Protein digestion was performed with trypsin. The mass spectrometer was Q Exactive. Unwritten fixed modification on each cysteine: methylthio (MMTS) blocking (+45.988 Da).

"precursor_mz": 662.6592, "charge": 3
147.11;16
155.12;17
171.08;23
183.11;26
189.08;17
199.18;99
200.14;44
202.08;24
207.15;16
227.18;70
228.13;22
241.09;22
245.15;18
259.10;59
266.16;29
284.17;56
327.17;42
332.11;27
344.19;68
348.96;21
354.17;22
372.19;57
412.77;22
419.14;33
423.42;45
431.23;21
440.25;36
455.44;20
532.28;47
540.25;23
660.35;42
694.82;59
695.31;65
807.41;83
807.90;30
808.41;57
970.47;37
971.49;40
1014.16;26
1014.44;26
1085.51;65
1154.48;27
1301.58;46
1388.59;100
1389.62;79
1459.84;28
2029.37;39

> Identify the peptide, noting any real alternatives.
GSNILISTDDYFQTFHK
Probability: 0.99
Competing matches: none close

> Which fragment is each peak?
147.11,y1
241.09,b3-H2O
259.10,b3
266.16,y2-H2O
284.17,y2
332.11,int. TDD
344.19,a4
354.17,b4-H2O
372.19,b4
419.14,int. STDD
532.28,y4
660.35,y5
694.82,y11 2+
807.41,y6
807.90,y13 2+
970.47,y7
1085.51,y8
1301.58,y10
1388.59,y11

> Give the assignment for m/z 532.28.
You are looking at y4 at m/z 532.28, which corresponds to the last 4 residues (TFHK), charge 1+.